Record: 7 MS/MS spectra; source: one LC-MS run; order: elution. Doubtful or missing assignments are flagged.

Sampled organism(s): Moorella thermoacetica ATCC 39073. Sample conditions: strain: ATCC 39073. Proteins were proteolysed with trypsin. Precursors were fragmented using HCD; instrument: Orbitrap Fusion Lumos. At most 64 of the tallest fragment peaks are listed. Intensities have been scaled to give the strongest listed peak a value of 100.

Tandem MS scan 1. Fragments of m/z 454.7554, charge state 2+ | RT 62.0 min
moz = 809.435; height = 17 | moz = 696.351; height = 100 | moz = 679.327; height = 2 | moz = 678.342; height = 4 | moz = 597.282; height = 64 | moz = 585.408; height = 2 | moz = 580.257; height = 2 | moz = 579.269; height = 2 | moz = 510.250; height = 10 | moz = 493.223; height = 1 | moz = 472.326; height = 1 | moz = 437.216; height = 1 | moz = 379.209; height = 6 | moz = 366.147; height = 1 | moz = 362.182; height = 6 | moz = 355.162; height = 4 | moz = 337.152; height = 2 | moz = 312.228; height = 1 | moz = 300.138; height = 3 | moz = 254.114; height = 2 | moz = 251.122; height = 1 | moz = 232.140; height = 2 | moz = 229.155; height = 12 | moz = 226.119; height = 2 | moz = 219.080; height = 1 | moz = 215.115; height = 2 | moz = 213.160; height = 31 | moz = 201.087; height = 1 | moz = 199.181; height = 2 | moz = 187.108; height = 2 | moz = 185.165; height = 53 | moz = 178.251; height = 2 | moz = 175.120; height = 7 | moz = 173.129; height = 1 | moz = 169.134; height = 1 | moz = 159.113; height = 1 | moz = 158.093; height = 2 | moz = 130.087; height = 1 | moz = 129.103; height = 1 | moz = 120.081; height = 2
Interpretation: VLVSMFGR (confidence 0.99)
Calculated mass: 907.4950 Da; Precursor error: +1.4 ppm; Cleavages seen: 7 of 7
Interpreted peaks: 175.120 (y1+), 232.140 (y2+), 379.209 (y3+), 510.250 (y4+), 597.282 (y5+), 696.351 (y6+), 809.435 (y7+), 213.160 (b2+), 312.228 (b3+), 158.093 (y1-NH3+), 215.115 (y2-NH3+), 362.182 (y3-NH3+), 493.223 (y4-NH3+), 579.269 (y5-H2O+), 580.257 (y5-NH3+), 678.342 (y6-H2O+), 679.327 (y6-NH3+), 185.165 (a2+), 159.113 (int VS-CO), 187.108 (int VS), 219.080 (int SM), 366.147 (int SMF), 120.081 (F immonium)

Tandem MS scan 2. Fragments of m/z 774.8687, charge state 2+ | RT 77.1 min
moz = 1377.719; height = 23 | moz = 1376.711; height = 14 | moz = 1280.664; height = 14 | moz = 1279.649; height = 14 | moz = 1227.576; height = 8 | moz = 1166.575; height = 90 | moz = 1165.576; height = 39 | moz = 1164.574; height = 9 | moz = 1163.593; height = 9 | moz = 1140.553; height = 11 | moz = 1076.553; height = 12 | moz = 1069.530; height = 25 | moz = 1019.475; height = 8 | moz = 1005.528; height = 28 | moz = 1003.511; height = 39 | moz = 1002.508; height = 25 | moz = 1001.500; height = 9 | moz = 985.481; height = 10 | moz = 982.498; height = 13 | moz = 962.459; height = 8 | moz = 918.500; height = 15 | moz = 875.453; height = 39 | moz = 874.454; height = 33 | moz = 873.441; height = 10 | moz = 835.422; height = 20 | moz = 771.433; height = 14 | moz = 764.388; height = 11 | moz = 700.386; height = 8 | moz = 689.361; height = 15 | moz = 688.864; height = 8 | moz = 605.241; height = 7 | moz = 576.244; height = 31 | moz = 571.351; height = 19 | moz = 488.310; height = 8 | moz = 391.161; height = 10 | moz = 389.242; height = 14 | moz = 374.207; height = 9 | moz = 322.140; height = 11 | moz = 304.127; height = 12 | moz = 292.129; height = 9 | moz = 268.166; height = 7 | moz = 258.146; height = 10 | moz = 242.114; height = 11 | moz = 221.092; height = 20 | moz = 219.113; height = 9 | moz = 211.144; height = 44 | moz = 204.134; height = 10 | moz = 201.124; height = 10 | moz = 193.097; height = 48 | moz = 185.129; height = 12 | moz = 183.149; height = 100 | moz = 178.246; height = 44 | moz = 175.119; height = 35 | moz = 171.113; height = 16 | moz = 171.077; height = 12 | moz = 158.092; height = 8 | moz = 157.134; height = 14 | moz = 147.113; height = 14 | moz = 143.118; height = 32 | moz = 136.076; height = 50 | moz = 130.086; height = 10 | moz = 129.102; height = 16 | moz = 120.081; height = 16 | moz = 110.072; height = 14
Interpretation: GYTSASFAEM(ox)VLEK (confidence 0.99)
Calculated mass: 1547.7178 Da; Precursor error: +3.3 ppm; Cleavages seen: 10 of 13; Taxon: Moorella thermoacetica
Interpreted peaks: 147.113 (y1+), 389.242 (y3+), 488.310 (y4+), 764.388 (y6+), 835.422 (y7+), 982.498 (y8+), 1069.530 (y9+), 1140.553 (y10+), 1227.576 (y11+), 221.092 (b2+), 322.140 (b3+), 129.102 (y1-H2O+), 130.086 (y1-NH3+), 258.146 (y2-H2O+), 571.351 (y5-CH4SO+), 700.386 (y6-CH4SO+), 771.433 (y7-CH4SO+), 918.500 (y8-CH4SO+), 1005.528 (y9-CH4SO+), 1163.593 (y11-CH4SO+), 304.127 (b3-H2O+), 391.161 (b4-H2O+), 193.097 (a2+), 120.081 (F immonium), 136.076 (Y immonium)

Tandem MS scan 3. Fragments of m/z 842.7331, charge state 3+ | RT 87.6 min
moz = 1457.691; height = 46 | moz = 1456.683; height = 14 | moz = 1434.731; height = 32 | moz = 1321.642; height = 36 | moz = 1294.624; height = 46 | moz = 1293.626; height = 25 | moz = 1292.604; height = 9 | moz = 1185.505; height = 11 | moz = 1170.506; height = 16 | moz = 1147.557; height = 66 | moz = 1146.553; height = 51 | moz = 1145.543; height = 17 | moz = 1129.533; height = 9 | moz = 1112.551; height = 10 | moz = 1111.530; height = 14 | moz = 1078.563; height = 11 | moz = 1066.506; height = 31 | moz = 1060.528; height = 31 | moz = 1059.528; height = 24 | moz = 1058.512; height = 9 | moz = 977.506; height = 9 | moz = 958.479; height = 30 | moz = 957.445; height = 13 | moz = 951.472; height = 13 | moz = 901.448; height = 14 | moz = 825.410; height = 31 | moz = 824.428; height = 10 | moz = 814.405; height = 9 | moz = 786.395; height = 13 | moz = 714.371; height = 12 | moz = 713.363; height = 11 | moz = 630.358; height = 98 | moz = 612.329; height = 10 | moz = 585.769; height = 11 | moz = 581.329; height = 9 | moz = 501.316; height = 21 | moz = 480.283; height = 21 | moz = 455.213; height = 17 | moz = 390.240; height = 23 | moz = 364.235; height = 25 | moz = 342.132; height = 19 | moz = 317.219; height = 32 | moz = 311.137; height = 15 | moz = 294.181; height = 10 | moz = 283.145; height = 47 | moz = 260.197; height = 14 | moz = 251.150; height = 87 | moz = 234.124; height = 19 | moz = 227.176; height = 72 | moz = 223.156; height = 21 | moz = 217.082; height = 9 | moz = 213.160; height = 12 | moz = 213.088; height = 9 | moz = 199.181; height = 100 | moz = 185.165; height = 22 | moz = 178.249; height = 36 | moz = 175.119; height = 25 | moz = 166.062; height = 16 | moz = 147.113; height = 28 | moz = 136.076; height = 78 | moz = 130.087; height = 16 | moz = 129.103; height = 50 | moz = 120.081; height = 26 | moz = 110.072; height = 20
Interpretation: TDDPDHYLVEFKDEATAFDGLK (confidence 0.90)
Calculated mass: 2525.1598 Da; Precursor error: +7.0 ppm; Cleavages seen: 7 of 21; Taxon: Moorella thermoacetica
Interpreted peaks: 147.113 (y1+), 260.197 (y2+), 317.219 (y3+), 951.472 (y9+), 1066.506 (y10+), 217.082 (b2+), 1185.505 (b10+), 129.103 (y1-H2O+), 130.087 (y1-NH3+), 1146.553 (y20-H2O++), 110.072 (H immonium), 120.081 (F immonium), 136.076 (Y immonium)

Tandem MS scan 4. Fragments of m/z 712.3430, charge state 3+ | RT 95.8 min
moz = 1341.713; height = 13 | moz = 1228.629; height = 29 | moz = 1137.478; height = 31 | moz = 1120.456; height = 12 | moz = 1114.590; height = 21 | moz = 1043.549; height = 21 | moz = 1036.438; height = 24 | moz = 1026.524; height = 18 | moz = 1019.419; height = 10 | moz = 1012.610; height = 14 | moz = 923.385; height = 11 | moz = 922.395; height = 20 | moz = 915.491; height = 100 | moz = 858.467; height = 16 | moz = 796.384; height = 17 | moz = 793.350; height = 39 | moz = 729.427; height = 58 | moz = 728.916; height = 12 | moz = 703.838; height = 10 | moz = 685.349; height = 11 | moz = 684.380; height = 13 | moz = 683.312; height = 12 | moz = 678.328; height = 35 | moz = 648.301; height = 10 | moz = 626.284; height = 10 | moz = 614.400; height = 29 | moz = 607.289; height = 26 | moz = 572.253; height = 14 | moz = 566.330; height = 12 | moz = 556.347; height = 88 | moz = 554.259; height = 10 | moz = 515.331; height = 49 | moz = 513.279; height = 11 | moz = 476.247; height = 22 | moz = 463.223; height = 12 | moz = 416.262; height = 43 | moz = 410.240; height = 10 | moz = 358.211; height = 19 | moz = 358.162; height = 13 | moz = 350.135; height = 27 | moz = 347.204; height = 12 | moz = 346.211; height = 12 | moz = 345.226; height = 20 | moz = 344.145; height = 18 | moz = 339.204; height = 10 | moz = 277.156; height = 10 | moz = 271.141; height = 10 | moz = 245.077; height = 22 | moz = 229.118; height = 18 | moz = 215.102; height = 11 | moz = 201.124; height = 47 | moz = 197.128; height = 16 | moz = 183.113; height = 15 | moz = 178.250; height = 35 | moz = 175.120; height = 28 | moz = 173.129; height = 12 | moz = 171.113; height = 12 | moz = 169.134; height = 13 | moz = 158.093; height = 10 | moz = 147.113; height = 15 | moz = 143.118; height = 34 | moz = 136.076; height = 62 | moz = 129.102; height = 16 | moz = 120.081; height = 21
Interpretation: EVVDEIITVTNEDAMETAR (confidence 0.99)
Calculated mass: 2134.0100 Da; Precursor error: -1.3 ppm; Cleavages seen: 12 of 18; Taxon: Moorella thermoacetica
Interpreted peaks: 175.120 (y1+), 347.204 (y3+), 476.247 (y4+), 607.289 (y5+), 678.328 (y6+), 793.350 (y7+), 922.395 (y8+), 1036.438 (y9+), 1137.478 (y10+), 229.118 (b2+), 572.253 (b5+), 685.349 (b6+), 158.093 (y1-NH3+), 1019.419 (y9-NH3+), 1120.456 (y10-NH3+), 201.124 (a2+), 344.145 (int VDE), 358.162 (int DEI)
Probably mixed in: GIYGEYLINAQGEDVVAGIR [z=3] - 171.113 (b2+), 345.226 (y3+), 416.262 (y4+), 515.331 (y5+), 614.400 (y6+), 729.427 (y7+), 796.384 (b7+), 858.467 (y8+), 915.491 (y9+), 1043.549 (y10+), 1114.590 (y11+), 1228.629 (y12+), 1341.713 (y13+)

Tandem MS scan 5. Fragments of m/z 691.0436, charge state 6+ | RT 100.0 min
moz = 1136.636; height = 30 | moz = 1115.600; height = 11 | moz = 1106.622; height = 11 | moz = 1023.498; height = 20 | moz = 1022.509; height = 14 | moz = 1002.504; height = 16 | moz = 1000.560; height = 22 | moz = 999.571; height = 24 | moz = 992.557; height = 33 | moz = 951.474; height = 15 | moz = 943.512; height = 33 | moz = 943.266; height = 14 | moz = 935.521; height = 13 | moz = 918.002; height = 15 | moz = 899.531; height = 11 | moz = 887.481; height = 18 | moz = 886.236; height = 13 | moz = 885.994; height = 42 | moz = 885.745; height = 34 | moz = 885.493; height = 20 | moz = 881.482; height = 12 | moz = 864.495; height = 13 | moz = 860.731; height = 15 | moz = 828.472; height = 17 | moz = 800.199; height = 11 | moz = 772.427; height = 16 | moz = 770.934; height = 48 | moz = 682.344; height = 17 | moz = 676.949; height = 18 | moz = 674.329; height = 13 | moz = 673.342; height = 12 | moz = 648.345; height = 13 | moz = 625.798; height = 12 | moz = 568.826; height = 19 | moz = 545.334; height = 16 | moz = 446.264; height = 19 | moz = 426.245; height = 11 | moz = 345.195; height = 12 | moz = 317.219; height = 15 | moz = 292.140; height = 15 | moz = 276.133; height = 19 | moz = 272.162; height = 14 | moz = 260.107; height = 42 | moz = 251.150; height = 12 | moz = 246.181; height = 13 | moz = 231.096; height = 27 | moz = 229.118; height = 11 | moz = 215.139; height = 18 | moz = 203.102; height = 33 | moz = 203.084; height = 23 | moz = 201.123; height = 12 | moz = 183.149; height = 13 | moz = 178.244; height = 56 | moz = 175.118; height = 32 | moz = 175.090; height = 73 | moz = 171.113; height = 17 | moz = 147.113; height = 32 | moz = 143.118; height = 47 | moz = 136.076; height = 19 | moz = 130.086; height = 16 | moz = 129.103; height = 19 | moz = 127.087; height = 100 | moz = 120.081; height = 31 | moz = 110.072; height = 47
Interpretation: AMGLTETEIERPIIGVVNAHNELIPGHIHLNNLVEAVK (confidence 0.90)
Calculated mass: 4140.2154 Da; Precursor error: +0.6 ppm; Cleavages seen: 10 of 37; Taxon: Moorella thermoacetica
Interpreted peaks: 147.113 (y1+), 246.181 (y2+), 317.219 (y3+), 446.264 (y4+), 545.334 (y5+), 999.571 (y9+), 1136.636 (y10+), 568.826 (y10++), 770.934 (y14++), 203.084 (b2+), 260.107 (b3+), 129.103 (y1-H2O+), 130.086 (y1-NH3+), 175.090 (a2+), 272.162 (int GLT), 292.140 (int PGH), 110.072 (H immonium)

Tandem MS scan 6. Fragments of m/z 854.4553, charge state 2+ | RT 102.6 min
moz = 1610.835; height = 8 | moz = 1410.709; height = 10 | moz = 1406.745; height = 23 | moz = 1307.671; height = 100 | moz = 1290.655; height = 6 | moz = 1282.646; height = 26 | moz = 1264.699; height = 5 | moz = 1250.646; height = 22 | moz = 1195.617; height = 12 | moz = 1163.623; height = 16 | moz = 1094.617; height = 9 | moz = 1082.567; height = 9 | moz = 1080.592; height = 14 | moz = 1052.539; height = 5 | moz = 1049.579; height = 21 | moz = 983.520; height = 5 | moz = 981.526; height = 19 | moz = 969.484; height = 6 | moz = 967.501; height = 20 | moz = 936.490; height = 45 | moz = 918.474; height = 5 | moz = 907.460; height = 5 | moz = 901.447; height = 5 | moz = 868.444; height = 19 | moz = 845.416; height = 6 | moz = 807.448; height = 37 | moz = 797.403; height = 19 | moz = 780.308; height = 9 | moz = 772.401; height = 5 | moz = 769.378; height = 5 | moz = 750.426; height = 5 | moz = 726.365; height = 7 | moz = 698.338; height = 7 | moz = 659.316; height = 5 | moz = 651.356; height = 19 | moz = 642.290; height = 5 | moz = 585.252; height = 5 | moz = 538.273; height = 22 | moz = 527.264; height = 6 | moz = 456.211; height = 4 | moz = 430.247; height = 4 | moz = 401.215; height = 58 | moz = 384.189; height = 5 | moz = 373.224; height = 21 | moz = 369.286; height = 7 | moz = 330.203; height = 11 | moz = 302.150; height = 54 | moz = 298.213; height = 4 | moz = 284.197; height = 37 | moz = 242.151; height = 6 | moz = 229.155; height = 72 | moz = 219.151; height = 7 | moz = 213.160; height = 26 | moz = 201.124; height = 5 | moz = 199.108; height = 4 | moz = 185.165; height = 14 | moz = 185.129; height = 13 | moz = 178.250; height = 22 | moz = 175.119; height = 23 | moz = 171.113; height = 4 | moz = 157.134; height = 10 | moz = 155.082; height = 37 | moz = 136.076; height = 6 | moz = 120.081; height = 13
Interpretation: IALQSDLLGAYSLGMR (confidence 0.45); alternatively IAIQSDLLGAYSLGMR (confidence 0.45)
Leucine and isoleucine cannot be told apart here.
Interpreted peaks, assuming the first: 175.119 (y1+), 726.365 (y6+), 797.403 (y7+), 967.501 (y9+), 1080.592 (y10+), 1195.617 (y11+), 1282.646 (y12+), 1410.709 (y13+), 185.129 (b2+), 298.213 (b3+), 157.134 (a2+), 136.076 (Y immonium)

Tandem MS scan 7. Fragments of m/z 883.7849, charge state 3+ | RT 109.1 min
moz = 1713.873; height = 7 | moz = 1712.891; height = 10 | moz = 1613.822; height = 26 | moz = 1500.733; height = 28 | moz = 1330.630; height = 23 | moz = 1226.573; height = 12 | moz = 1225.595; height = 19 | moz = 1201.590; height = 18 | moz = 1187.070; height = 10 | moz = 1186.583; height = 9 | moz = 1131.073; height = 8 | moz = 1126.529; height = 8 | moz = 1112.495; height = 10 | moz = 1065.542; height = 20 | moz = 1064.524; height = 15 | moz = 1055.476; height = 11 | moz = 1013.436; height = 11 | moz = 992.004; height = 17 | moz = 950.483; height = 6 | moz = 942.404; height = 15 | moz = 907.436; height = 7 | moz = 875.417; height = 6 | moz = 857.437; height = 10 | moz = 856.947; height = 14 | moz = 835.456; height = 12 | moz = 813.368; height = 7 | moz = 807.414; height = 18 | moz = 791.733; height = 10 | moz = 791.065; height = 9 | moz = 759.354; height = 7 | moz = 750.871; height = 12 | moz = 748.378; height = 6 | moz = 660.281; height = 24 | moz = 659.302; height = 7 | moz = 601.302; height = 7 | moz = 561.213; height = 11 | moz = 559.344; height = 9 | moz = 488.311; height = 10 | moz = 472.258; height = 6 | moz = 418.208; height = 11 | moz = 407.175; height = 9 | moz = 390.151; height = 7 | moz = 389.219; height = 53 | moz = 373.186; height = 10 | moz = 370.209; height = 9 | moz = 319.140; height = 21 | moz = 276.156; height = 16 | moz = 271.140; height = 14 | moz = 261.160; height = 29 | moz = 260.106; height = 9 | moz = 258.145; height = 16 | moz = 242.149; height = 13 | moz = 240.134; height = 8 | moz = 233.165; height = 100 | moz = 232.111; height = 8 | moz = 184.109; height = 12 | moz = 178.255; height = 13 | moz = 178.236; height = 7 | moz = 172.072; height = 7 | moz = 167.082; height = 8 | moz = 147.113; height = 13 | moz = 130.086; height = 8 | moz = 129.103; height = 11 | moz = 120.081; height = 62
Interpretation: FIQMFGNVVLGIEHNDFEAVLEK (confidence 0.99)
Calculated mass: 2648.3309 Da; Precursor error: +0.8 ppm; Cleavages seen: 16 of 22
Interpreted peaks: 147.113 (y1+), 276.156 (y2+), 488.311 (y4+), 559.344 (y5+), 835.456 (y7+), 950.483 (y8+), 1064.524 (y9+), 1201.590 (y10+), 601.302 (y10++), 1330.630 (y11+), 1500.733 (y13+), 750.871 (y13++), 1613.822 (y14+), 807.414 (y14++), 1712.891 (y15+), 856.947 (y15++), 992.004 (y18++), 1065.542 (y19++), 261.160 (b2+), 389.219 (b3+), 129.103 (y1-H2O+), 130.086 (y1-NH3+), 258.145 (y2-H2O+), 1186.583 (y21-NH3++), 233.165 (a2+), 172.072 (int GN), 232.111 (int QM-CO), 242.149 (int IQ), 260.106 (int QM), 271.140 (int GNV), 319.140 (int FGN), 370.209 (int GNVV), 407.175 (int QMF), 418.208 (int FGNV), 120.081 (F immonium)